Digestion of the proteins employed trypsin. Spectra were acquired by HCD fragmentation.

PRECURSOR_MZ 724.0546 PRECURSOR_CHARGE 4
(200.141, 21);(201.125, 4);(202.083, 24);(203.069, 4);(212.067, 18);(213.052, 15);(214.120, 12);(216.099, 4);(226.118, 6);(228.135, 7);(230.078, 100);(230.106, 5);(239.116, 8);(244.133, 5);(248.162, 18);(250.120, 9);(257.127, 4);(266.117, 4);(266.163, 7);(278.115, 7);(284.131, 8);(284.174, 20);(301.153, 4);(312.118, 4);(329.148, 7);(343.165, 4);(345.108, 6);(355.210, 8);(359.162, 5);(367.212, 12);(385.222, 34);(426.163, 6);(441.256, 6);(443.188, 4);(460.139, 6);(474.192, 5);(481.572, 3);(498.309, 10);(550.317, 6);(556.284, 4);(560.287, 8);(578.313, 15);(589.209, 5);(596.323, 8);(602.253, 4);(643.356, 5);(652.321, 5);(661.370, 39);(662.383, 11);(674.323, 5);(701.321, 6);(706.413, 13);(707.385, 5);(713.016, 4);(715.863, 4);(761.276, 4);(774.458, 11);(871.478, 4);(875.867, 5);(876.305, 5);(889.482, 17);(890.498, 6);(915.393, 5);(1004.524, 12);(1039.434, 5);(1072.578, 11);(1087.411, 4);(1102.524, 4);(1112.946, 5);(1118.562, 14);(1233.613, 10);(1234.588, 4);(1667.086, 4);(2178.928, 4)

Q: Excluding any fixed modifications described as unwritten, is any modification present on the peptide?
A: The answer is no.

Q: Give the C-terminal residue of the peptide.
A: Lysine [K].

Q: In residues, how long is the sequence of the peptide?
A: Length: 25 residues.

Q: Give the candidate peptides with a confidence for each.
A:
* DNVNIDKDDDGDDDNDNDDIYIHTK	0.99

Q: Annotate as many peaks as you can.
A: 200.14 [NI-CO internal]; 202.08 [a2+]; 212.07 [b2-H2O+]; 213.05 [b2-NH3+]; 214.12 [NV internal]; 228.14 [NI internal]; 230.08 [b2+]; 239.12 [HT internal]; 244.13 [DK internal]; 248.16 [y2+]; 301.15 [a3+]; 312.12 [b3-NH3+]; 329.15 [b3+]; 343.17 [NID internal]; 345.11 [DDN internal]; 367.21 [y3-H2O+]; 385.22 [y3+]; 426.16 [b4-NH3+]; 443.19 [b4+]; 498.31 [y4+]; 556.28 [b5+]; 643.36 [y5-H2O+]; 661.37 [y5+]; 674.32 [y11++]; 774.46 [y6+]; 871.48 [y7-H2O+]; 889.48 [y7+]; 1004.52 [y8+]; 1118.56 [y9+]